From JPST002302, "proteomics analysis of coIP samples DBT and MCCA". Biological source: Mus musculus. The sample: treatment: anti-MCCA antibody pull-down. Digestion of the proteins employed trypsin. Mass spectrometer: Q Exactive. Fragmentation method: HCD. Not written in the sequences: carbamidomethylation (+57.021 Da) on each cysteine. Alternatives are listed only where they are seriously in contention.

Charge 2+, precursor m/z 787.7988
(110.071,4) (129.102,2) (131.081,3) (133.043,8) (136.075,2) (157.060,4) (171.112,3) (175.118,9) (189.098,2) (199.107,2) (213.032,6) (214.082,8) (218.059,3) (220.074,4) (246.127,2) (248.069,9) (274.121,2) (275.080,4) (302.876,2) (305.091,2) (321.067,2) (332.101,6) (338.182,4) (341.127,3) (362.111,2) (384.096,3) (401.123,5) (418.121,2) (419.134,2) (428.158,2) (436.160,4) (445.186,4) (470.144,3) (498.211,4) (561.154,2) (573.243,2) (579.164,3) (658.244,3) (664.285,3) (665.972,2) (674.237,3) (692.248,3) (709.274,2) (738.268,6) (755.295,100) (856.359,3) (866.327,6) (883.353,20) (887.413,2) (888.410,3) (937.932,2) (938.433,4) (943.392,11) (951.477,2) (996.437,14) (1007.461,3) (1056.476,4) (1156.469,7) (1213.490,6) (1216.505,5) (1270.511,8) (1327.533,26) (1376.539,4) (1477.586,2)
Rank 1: SCGGGCLQPCCYR
Match probability: 99%
Modifications: only the fixed ones
Error: -4.0 ppm
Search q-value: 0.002
Measured neutral mass: 1573.583 Da
Specificity: one end was not made by the enzyme
Order not fixed by the main ion series: S1-C2
Identified fragments: 133.043 -> immonium C(cam), 136.075 -> immonium Y, 175.118 -> y1, 218.059 -> internal CG, 220.074 -> a2, 246.127 -> internal CL-28, 248.069 -> b2, 274.121 -> internal CL, 275.080 -> internal CGG, 305.091 -> b3, 321.067 -> internal CC, 332.101 -> internal CGGG, 338.182 -> y2, 362.111 -> b4, 401.123 -> b5-18, 418.121 -> internal PCC, 419.134 -> b5, 498.211 -> y3, 561.154 -> b6-18, 579.164 -> b6, 658.244 -> y4, 674.237 -> b7-18, 692.248 -> b7, 738.268 -> y5-17, 755.295 -> y5, 866.327 -> y6-17, 883.353 -> y6, 996.437 -> y7, 1156.469 -> y8, 1213.490 -> y9, 1270.511 -> y10, 1327.533 -> y11